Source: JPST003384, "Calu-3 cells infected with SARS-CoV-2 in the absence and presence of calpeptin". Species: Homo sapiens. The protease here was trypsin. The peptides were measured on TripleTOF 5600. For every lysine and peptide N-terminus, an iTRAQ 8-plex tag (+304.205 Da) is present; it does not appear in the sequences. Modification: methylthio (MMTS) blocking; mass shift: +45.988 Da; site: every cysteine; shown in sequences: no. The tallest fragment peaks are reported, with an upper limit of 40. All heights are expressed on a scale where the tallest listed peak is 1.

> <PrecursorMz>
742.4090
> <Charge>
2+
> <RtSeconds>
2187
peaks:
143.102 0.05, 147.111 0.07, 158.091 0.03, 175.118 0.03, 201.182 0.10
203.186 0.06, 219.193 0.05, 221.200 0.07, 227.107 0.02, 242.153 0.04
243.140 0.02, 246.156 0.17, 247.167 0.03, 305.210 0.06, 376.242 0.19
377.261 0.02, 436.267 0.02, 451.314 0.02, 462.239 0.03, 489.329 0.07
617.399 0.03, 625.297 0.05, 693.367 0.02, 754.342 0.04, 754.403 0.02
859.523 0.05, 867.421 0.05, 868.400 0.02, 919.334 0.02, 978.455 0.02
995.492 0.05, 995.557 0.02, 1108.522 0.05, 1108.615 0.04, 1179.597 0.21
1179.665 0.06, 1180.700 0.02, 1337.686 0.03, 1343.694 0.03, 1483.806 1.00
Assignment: AIQLEYSEAR
Certainty: 99%
Close rivals: none in contention
Mods: only the fixed ones
Precursor error: +3.3 ppm
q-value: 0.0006
Species: Homo sapiens
Peak assignments: 158.091: y1-NH3; 175.118: y1; 246.156: y2; 462.239: y4; 489.329: b2; 617.399: b3; 625.297: y5; 754.342: y6; 859.523: b5; 867.421: y7; 978.455: y8-NH3; 995.492: y8; 1483.806: prec